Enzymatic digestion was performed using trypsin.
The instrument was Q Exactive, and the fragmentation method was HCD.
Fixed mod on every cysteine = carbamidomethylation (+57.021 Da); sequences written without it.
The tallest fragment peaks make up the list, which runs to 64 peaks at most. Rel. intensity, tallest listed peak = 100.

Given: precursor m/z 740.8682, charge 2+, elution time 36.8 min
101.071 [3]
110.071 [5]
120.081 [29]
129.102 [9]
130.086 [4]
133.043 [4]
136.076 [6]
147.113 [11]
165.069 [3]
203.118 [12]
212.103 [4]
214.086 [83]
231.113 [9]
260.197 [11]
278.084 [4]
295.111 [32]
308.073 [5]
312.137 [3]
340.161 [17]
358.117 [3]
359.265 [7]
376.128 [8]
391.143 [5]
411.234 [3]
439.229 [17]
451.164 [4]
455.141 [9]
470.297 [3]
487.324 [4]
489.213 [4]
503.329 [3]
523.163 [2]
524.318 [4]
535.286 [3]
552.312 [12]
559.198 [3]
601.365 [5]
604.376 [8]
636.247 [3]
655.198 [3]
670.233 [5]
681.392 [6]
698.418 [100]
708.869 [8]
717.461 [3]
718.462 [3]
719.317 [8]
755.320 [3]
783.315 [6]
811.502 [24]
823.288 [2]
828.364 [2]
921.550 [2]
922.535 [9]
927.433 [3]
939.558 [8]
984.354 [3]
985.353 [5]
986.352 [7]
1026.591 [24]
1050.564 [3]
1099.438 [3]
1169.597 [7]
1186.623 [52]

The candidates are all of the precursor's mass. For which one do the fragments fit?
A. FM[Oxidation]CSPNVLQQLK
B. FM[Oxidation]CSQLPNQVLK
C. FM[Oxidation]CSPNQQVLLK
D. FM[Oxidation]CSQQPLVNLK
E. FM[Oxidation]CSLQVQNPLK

Final answer: B, FM[Oxidation]CSQLPNQVLK.

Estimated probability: 0.99
Peak annotations: 698.418 = y6; 1186.623 = y10; 295.111 = b2; 120.081 = imm. F; 811.502 = y7; 1026.591 = y9; 439.229 = int(PNQV); 340.161 = int(PNQ); 552.312 = int(PNQVL); 260.197 = y2; 147.113 = y1; 231.113 = b2-CH4SO; 129.102 = y1-H2O; 455.141 = b3; 922.535 = y8-NH3; 939.558 = y8; 708.869 = prec-CH4SO 2+; 376.128 = int(CSQ); 719.317 = b6-CH4SO; 359.265 = y3; 1169.597 = y10-NH3; 783.315 = b6; 681.392 = y6-NH3; 308.073 = int(M[Oxidation]C); 391.143 = b3-CH4SO; 601.365 = y5; 670.233 = b5; 489.213 = int(CSQL); 212.103 = int(PN); 133.043 = imm. C(cam); 487.324 = y4; 130.086 = y1-NH3; 101.071 = imm. Q; 358.117 = int(CSQ-H2O); 470.297 = y4-NH3; 755.320 = a6; 523.163 = int(M[Oxidation]CSQ)